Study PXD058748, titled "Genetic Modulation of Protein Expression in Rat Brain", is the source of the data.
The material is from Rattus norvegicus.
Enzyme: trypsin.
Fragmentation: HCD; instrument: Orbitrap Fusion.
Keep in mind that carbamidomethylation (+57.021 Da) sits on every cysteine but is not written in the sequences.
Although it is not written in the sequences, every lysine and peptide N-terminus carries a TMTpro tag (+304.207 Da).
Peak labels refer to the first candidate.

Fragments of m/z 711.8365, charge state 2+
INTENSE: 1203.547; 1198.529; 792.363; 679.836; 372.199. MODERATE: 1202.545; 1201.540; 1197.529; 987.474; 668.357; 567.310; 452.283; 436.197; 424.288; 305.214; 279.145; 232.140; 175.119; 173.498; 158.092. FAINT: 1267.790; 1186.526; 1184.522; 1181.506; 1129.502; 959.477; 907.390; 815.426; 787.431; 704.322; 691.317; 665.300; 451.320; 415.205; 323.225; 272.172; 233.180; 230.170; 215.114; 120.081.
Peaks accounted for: 175.119 y1; 232.140 y2; 436.197 y4; 452.283 b1; 567.310 b2; 668.357 b3; 815.426 b4; 987.474 b6; 158.092 y1-NH3; 215.114 y2-NH3; 372.199 y4-CH4SO; 691.317 y7-CH4SO; 792.363 y8-CH4SO; 907.390 y9-CH4SO; 424.288 a1; 787.431 a4; 959.477 a6; 679.836 p-CH4SO²⁺; 120.081 Imm-F; 305.214 whole tag
Matches: {"FDTFGDGM(ox)GR": "almost certain, 99%"}
Chemical formula: C55[13C]7H92N14[15N]2O20S | Theoretical neutral mass: 1421.6570 Da | Error: +1.0 ppm | Bonds covered: 7 of 9 | Organism: Rattus norvegicus | Precursor neutral mass: 1421.658 Da | Order not shown by the fragments: G5-D6, G7-M8